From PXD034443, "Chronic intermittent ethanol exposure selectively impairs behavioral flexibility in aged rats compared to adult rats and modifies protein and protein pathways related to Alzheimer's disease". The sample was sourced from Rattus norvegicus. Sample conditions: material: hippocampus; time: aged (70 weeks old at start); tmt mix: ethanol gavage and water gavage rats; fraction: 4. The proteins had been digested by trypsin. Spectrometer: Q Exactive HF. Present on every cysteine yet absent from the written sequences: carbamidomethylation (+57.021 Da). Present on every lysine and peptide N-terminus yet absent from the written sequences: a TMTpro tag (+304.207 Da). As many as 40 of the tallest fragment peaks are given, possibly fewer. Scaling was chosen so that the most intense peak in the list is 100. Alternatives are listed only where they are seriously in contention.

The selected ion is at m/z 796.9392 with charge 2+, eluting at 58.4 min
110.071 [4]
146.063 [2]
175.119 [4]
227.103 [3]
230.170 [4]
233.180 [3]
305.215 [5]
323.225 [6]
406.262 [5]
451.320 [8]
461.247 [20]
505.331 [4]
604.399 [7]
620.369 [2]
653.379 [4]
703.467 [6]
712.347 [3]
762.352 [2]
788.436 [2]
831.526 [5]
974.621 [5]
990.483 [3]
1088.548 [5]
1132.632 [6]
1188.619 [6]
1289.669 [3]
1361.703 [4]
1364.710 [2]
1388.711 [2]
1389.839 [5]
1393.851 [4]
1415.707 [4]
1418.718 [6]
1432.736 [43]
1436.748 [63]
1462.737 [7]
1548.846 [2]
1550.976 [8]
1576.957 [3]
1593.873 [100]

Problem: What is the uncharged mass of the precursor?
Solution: The m/z less the proton mass (1.00728), all multiplied by 2, is 1591.864 Da.

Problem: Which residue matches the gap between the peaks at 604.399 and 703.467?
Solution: The interval measures 99.068 and matches valine (V), residue mass 99.068.

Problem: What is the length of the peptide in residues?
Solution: A total of 11 residues.

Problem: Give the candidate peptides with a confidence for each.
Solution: TVVVQWDQGTR 0.99

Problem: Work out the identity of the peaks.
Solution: 175.12 = y1, 461.25 = y4, 762.35 = y6, 1088.55 = y9, 406.26 = b1, 505.33 = b2, 604.40 = b3, 703.47 = b4, 831.53 = b5, 1132.63 = b7, 305.22 = intact tag